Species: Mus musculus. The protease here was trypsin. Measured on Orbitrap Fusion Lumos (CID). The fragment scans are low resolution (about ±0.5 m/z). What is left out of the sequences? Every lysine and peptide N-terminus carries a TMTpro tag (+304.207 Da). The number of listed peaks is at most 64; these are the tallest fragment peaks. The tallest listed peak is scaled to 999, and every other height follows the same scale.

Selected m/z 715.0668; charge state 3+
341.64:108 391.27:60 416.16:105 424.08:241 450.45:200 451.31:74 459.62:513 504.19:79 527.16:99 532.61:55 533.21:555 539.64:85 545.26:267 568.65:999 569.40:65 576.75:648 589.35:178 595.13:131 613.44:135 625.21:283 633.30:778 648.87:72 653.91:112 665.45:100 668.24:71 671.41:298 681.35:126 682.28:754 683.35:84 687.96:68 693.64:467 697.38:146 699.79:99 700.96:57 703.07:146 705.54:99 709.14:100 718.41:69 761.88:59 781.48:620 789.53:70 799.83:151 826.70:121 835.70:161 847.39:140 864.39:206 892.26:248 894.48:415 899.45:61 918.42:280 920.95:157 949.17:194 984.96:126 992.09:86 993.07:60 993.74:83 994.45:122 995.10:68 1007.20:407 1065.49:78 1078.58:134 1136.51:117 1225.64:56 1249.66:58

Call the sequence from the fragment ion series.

A precursor at m/z 715.0668 with charge 3+ means a neutral mass of 2142.179 Da.

The y ions, taken from the C-terminus, build up from water plus a proton (19.018):
y 416.16: +397.14 = a gap of unknown composition
y 545.26: +129.10 = E
y 682.28: +137.02 = H
y 781.48: +99.20 = V
y 894.48: +113.00 = L/I
y 1078.58: +184.10 = a gap (could be A + L/I, or P + S, in either order)
y 1225.64: +147.06 = F
From the last y ion up to MH+: 917.55 = a gap of unknown composition

b ions, from the N-terminus, starting at a proton (1.007):
b 589.35: +588.34 = a gap (could be F + H, or H + M(+15.99), or Q + R, after taking off the terminal +304.21, in either order)
b 718.41: +129.06 = E
b 847.39: +128.98 = E
b 918.42: +71.03 = A
b 1065.49: +147.07 = F
b 1136.51: +71.02 = A
b 1249.66: +113.15 = L/I

These steps get as far as [588.34]EEAFALLVHE[397.14], leaving the gaps open. Mass does not tell L from I, so L stands for either.

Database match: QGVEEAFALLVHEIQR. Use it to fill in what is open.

588.34: [TMTpro]-QGV, 588.356 by calculation
397.14: IQR, 397.244 by calculation
The peptide's calculated mass is 2142.176 Da.

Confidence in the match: high, 99%
Labelled peaks: {"y3": 416.16, "y4": 545.26, "y5": 682.28, "y5++": 341.64, "y6": 781.48, "y6++": 391.27, "y7": 894.48, "y8++": 504.19, "y9": 1078.58, "y10": 1225.64, "y10++": 613.44, "y11++": 648.87, "b3": 589.35, "b4": 718.41, "b5": 847.39, "b6": 918.42, "b7": 1065.49, "b7++": 533.21, "b8": 1136.51, "b8++": 568.65, "b9": 1249.66, "b9++": 625.21, "b12++": 799.83, "b13++": 864.39, "b14++": 920.95, "b15++": 984.96, "y4-H2O": 527.16, "parent-H2O+++": 709.14, "y5 13C": 683.35}